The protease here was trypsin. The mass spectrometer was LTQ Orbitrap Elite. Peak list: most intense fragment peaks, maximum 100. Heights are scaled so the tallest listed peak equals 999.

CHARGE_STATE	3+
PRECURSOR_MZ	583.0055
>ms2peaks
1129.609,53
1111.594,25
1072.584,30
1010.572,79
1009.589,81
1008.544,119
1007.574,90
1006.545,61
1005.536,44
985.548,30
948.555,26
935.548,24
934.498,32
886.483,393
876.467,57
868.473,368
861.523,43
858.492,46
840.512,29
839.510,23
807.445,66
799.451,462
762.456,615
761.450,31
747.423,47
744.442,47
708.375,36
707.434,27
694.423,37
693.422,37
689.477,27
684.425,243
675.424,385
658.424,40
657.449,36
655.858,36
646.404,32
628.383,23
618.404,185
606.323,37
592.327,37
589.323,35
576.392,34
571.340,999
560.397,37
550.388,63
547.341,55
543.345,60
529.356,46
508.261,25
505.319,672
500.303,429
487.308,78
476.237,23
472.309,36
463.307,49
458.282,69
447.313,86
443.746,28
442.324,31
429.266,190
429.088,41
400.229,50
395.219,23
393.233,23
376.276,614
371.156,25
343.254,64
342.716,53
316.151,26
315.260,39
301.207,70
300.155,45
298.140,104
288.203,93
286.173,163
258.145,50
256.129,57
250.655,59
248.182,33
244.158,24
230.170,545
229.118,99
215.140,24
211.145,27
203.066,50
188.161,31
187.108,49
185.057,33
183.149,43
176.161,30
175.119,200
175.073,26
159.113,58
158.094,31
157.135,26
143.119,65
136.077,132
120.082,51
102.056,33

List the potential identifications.
(+229.16)-AQAALDSVSGLEK(+229.16)
Posterior probability: 99%

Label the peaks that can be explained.
y1+ (376.276), y2+ (505.319), y3+ (618.404), y4+ (675.424), y5+ (762.456), y6+ (861.523), y7+ (948.555), b1+ (301.207), b2+ (429.266), b3+ (500.303), b4+ (571.340), b5+ (684.425), b6+ (799.451), b7+ (886.483), b8+ (985.548), b9+ (1072.584), b10+ (1129.609), y2-H2O+ (487.308), y2-H2O++ (244.158), y5-H2O+ (744.442), b7-H2O+ (868.473), b10-H2O+ (1111.594), a3+ (472.309), a4+ (543.345), a7+ (858.492), internal SV-CO (159.113), internal DS-CO (175.073), internal DS-H2O (185.057), internal SV (187.108), internal DS (203.066), internal LD (229.118), internal SGL (258.145), internal LDS-H2O (298.140), internal ALD (300.155), internal LDS (316.151), imm E (102.056), cleaved tag (230.170)